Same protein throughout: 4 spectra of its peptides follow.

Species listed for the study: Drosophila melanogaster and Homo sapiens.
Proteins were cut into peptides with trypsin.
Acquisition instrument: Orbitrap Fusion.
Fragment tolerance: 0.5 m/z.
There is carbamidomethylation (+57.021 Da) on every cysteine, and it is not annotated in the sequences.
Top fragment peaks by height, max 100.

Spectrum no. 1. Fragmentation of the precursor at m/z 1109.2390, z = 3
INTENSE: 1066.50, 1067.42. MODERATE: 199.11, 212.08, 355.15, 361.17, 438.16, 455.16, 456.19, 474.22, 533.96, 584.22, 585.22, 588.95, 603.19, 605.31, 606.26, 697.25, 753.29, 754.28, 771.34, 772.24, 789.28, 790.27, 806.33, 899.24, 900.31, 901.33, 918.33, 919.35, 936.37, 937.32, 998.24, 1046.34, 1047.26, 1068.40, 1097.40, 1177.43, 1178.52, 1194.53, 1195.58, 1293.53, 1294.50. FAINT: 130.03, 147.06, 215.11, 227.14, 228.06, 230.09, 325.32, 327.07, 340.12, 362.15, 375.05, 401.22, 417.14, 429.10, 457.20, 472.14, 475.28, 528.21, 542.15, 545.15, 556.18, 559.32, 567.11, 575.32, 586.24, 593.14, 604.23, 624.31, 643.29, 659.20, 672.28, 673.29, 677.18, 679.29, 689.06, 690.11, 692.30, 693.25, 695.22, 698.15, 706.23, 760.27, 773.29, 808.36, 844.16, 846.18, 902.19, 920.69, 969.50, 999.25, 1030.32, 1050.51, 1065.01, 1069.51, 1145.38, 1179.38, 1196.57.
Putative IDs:
  LIQTFSVFPNQDEISDVVVQPYNSMLTLK 99%
Peak labels: 147.06 [y1], 361.17 [y3], 474.22 [y4], 605.31 [y5], 692.30 [y6], 806.33 [y7], 969.50 [y8], 1066.50 [y9], 1194.53 [y10], 1293.53 [y11], 227.14 [b2], 355.15 [b3], 456.19 [b4], 603.19 [b5], 936.37 [b8], 130.03 [y1-NH3], 438.16 [b4-H2O], 585.22 [b5-H2O], 672.28 [b6-H2O], 673.29 [b6-NH3], 771.34 [b7-H2O], 199.11 [a2], 327.07 [a3], 789.28 [b7 or y7-NH3], 918.33 [b16(2+) or b8-H2O], 604.23 [b5 isotope], 1067.42 [y9 isotope], 1294.50 [y11 isotope]

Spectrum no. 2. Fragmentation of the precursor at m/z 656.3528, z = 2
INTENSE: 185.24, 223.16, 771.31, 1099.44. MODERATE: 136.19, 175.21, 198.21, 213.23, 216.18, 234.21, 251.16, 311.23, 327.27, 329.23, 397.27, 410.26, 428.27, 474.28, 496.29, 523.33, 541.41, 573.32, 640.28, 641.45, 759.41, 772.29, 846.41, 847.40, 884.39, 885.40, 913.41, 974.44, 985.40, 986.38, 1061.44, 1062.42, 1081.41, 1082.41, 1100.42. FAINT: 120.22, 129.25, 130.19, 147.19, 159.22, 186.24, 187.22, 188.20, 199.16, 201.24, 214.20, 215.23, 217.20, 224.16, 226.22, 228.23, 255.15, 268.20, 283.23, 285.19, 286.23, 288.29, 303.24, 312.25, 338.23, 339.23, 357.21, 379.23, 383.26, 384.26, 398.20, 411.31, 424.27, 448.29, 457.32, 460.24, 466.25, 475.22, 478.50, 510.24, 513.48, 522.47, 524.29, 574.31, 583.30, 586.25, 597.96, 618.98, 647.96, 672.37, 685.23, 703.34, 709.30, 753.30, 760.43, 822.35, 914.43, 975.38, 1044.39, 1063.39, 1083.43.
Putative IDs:
  VINTIMGSVYSK 99%
Peak labels: 147.19 [y1], 234.21 [y2], 397.27 [y3], 496.29 [y4], 583.30 [y5], 640.28 [y6], 771.31 [y7], 884.39 [y8], 985.40 [y9], 1099.44 [y10], 213.23 [b2], 327.27 [b3], 428.27 [b4], 541.41 [b5], 672.37 [b6], 216.18 [y2-H2O], 379.23 [y3-H2O], 753.30 [y7-H2O], 1082.41 [y10-NH3], 410.26 [b4-H2O], 523.33 [b5-H2O], 1061.44 [b10-NH3], 185.24 [a2], 136.19 [imm(Y)], 398.20 [y3 isotope], 641.45 [y6 isotope], 772.29 [y7 isotope], 885.40 [y8 isotope], 986.38 [y9 isotope], 1062.42 [b10-NH3 isotope], 1083.43 [y10-NH3 isotope], 1100.42 [y10 isotope]

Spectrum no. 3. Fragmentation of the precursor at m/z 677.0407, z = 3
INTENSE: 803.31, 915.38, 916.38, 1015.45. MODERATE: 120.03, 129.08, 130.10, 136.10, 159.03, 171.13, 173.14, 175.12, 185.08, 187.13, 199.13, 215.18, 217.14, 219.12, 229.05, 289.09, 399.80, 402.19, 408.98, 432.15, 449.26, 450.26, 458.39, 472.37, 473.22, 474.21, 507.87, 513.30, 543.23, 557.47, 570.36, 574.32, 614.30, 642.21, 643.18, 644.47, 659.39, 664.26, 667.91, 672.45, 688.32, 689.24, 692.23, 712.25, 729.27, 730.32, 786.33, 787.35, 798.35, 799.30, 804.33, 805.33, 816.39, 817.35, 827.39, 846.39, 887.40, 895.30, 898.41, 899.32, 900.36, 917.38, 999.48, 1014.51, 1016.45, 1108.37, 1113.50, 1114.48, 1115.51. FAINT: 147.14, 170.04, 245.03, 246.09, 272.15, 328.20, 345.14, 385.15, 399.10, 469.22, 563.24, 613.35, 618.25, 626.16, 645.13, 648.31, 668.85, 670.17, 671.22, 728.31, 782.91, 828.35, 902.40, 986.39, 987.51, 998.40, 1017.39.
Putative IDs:
  RLTTAADSVVVLDNTALNR 99%
Peak labels: 175.12 [y1], 289.09 [y2], 402.19 [y3], 473.22 [y4], 574.32 [y5], 688.32 [y6], 803.31 [y7], 916.38 [y8], 1015.45 [y9], 1114.48 [y10], 543.23 [b5], 614.30 [b6], 729.27 [b7], 816.39 [b8], 915.38 [b9], 458.39 [b9(2+)], 1014.51 [b10], 507.87 [b10(2+)], 1113.50 [b11], 557.47 [b11(2+)], 728.31 [b14(2+)], 385.15 [y3-NH3], 786.33 [y7-NH3], 899.32 [y8-NH3], 712.25 [b7-NH3], 798.35 [b8-H2O], 449.26 [b9-H2O(2+)], 898.41 [y8-H2O or b9-NH3], 689.24 [y6 isotope], 787.35 [y7-NH3 isotope], 804.33 [y7 isotope], 817.35 [b8 isotope], 900.36 [y8-NH3 isotope], 917.38 [y8 isotope], 1016.45 [y9 isotope], 1115.51 [y10 isotope]

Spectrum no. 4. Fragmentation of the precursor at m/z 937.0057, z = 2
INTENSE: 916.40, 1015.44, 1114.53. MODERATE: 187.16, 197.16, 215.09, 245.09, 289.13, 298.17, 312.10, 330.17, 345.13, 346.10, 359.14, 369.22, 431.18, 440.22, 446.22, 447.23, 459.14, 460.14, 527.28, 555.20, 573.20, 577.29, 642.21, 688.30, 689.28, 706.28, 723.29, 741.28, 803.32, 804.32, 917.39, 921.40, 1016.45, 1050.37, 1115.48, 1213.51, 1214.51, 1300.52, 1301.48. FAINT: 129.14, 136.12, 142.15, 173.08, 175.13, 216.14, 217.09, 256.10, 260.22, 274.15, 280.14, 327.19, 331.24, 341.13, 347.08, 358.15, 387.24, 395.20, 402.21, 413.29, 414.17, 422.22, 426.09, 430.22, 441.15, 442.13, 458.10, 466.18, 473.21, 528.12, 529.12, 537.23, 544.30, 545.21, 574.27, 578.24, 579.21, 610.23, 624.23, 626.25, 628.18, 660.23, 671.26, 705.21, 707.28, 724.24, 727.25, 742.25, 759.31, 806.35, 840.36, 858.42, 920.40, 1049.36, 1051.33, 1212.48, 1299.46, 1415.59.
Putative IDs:
  LTTAADSVVVLDNTALNR 99%
Peak labels: 175.13 [y1], 289.13 [y2], 402.21 [y3], 473.21 [y4], 574.27 [y5], 688.30 [y6], 803.32 [y7], 916.40 [y8], 1015.44 [y9], 1114.53 [y10], 1213.51 [y11], 1300.52 [y12], 1415.59 [y13], 215.09 [b2], 387.24 [b4], 458.10 [b5], 573.20 [b6], 660.23 [b7], 759.31 [b8], 858.42 [b9], 1299.46 [b13], 671.26 [y6-NH3], 298.17 [b3-H2O], 369.22 [b4-H2O], 440.22 [b5-H2O], 555.20 [b6-H2O], 642.21 [b7-H2O], 741.28 [b8-H2O], 840.36 [b9-H2O], 187.16 [a2], 359.14 [a4], 430.22 [a5], 689.28 [y6 isotope], 804.32 [y7 isotope], 917.39 [y8 isotope], 1016.45 [y9 isotope], 1115.48 [y10 isotope], 1214.51 [y11 isotope], 1301.48 [y12 isotope]

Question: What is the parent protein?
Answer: Tubulin gamma-1 chain (gammaTub23C, P23257, Drosophila melanogaster).

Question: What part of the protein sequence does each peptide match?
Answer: VINTIMGSVYSK (73-84), LIQTFSVFPNQDEISDVVVQPYNSMLTLK (165-193), RLTTAADSVVVLDNTALNR (194-212), LTTAADSVVVLDNTALNR (195-212).

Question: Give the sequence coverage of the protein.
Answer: 60 of 475 amino acid residues (13%).